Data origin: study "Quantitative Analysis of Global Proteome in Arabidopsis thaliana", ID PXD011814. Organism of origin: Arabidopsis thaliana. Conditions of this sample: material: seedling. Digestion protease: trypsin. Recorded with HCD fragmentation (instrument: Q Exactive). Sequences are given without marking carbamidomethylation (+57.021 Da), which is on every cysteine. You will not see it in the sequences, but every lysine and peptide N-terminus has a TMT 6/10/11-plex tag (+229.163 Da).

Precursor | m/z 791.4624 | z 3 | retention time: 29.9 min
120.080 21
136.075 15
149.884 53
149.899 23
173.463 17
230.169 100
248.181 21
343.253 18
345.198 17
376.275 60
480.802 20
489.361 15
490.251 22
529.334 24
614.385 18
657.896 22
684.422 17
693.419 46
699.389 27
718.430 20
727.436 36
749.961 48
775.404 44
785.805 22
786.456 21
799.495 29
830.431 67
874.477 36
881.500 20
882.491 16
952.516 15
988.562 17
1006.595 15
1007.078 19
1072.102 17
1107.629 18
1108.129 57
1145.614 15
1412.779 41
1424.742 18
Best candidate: MEIKPGLSALVTGGASGIGR
Reliability: 0.90
Other candidates: -
Molecular formula: C98[13C]8H184N26[15N]2O30S | Theoretical neutral mass: 2371.3663 Da | Error: -0.4 ppm | Explained intensity: 43% | Observed mass: 2371.365 Da | Order not shown by the fragments: I3-K4, G6-L7, T12-R20
Fragment ions: 775.404 is y9 | 874.477 is y10 | 1145.614 is y13 | 1412.779 is y16 | 1006.595 is y19++ | 490.251 is b2 | 480.802 is b4++ | 529.334 is b5++ | 614.385 is b7++ | 657.896 is b8++ | 693.419 is b9++ | 749.961 is b10++ | 799.495 is b11++ | 684.422 is b9-H2O++ | 230.169 is tag ion